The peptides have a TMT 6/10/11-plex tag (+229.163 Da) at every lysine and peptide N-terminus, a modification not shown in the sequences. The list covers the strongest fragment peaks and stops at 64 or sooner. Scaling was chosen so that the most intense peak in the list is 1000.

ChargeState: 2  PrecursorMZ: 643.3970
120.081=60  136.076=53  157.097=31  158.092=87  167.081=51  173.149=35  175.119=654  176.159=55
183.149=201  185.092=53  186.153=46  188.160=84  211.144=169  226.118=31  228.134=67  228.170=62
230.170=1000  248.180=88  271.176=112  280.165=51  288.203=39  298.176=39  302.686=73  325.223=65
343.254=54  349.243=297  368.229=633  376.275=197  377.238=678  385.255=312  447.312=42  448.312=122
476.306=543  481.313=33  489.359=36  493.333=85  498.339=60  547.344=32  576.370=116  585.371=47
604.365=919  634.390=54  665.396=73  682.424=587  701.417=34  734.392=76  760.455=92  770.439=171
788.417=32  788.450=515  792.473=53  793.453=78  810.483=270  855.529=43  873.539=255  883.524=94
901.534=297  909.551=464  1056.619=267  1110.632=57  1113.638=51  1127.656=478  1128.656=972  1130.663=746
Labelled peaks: y1 = 175.12; y2 = 288.20; y3 = 385.26; y4 = 498.34; y5 = 585.37; y6 = 682.42; y7 = 810.48; y8 = 909.55; b1 = 377.24; b2 = 476.31; b3 = 604.37; b4 = 701.42; b5 = 788.45; b6 = 901.53; y1-NH3 = 158.09; y2-NH3 = 271.18; y3-NH3 = 368.23; y4-NH3 = 481.31; y6-NH3 = 665.40; y7-H2O = 792.47; y7-NH3 = 793.45; b5-H2O = 770.44; b6-H2O = 883.52; a1 = 349.24; a2 = 448.31; a3 = 576.37; a5 = 760.46; a6 = 873.54; precursor-H2O++ = 634.39; int PS-CO = 157.10; int PS-H2O = 167.08; int IP-CO = 183.15; int PS = 185.09; int IP = 211.14; int QP = 226.12; int VQ = 228.13; int PSI-H2O = 280.17; int PSI = 298.18; immonium F = 120.08; cleaved tag = 230.17
Best hit: FVQPSIPLR (confidence 0.99)
Modified residues: only the fixed ones
Calculated monoisotopic mass: 1284.7757 Da
Precursor mass error: +2.9 ppm
Matched intensity: 72%
Backbone bonds with an ion: 8 of 8
Source protein: Visgun, isoform E (vsg, M9PHX2)
Species: Drosophila melanogaster
Neutral mass: 1284.779 Da
Order not shown by the fragments: none

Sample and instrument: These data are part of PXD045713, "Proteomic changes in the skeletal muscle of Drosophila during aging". The sample was sourced from Drosophila melanogaster. Recorded for this sample: run type: fraction series; strain: w1118; material: thorax (skeletal muscle), male; mixed conditions: age 1 week and 8 weeks; fraction: 8. Proteins were digested with trypsin. Fragment spectra were generated by HCD and measured on Orbitrap Fusion.